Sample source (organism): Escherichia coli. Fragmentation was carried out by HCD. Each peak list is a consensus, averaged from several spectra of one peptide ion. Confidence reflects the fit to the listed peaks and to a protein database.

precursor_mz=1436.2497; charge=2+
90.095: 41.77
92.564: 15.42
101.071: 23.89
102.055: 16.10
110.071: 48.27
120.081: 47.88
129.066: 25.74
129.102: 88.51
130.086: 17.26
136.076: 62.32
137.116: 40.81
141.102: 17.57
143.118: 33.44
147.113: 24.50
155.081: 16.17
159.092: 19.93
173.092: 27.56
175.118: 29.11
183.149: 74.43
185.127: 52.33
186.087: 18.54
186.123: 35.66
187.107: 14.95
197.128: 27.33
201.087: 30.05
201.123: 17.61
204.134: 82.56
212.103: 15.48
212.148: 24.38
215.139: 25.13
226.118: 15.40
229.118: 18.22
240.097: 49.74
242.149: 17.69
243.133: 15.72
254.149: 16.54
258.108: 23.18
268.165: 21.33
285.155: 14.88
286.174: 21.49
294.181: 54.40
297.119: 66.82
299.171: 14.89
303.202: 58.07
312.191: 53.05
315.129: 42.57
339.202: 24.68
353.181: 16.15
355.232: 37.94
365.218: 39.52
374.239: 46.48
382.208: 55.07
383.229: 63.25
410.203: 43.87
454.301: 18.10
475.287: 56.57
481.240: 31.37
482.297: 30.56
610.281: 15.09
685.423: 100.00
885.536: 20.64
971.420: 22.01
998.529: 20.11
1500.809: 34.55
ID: EQGIAEFKLPDRVEC(+57.02)VDSLPLTAVGK, 90%
Calculated mass: 2870.4848 Da
Matched intensity: 54%
Backbone bonds with an ion: 9 of 25
From protein: Enterobactin synthase component E (entE, P10378)
Protein's organism: Escherichia coli
Order not shown by the fragments: E1-Q2, I4-D17, S18-L19, P20-L21
Labelled peaks:
101.071: imm Q
102.055: a1
120.081: imm F
129.102: y1-H2O
130.086: y1-NH3
147.113: y1
186.123: y2-H2O
187.107: y2-NH3
204.134: y2
240.097: b2-H2O
242.149: int GIA
258.108: b2
286.174: y3-NH3
294.181: int PLT-H2O
297.119: b3-H2O
299.171: int QGI
303.202: y3
312.191: int PLT
315.129: b3
374.239: y4
383.229: int PLTA
410.203: b4-H2O
475.287: y5
481.240: b5-H2O
482.297: int PLTAV
610.281: b6-H2O
685.423: y7
885.536: y9
998.529: b9-H2O